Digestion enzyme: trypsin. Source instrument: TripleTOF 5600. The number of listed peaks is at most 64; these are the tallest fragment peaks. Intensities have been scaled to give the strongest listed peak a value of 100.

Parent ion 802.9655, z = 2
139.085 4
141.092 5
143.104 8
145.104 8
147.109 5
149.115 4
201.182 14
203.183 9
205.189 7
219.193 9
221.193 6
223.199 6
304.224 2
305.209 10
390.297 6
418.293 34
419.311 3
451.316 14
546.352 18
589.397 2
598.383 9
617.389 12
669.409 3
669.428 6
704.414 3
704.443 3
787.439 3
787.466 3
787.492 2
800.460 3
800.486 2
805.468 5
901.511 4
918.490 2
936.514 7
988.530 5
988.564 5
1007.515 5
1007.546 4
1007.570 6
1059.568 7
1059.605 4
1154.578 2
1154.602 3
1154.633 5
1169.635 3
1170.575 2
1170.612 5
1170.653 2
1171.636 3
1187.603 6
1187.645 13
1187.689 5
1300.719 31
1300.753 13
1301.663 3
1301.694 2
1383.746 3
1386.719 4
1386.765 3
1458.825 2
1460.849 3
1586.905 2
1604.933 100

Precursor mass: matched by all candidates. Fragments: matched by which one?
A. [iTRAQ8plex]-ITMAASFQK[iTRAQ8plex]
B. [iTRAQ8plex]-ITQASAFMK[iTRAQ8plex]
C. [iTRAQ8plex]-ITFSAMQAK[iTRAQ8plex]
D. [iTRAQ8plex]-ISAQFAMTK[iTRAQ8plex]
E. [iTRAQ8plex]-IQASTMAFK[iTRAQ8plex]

[iTRAQ8plex]-IQASTMAFK[iTRAQ8plex], labeled E. b and y ion matches: 4 for A, 6 for B, 4 for C, 6 for D and 16 for E.

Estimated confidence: confident
Peak annotations: 451.316 is y1+, 598.383 is y2+, 669.428 is y3+, 800.460 is y4+, 901.511 is y5+, 988.530 is y6+, 1059.568 is y7+, 1187.645 is y8+, 418.293 is b1+, 546.352 is b2+, 617.389 is b3+, 704.414 is b4+, 805.468 is b5+, 936.514 is b6+, 1007.546 is b7+, 1154.633 is b8+, 1169.635 is y8-H2O+, 1170.612 is y8-NH3+, 787.466 is b5-H2O+, 918.490 is b6-H2O+, 390.297 is a1+, 589.397 is a3+, 305.209 is whole tag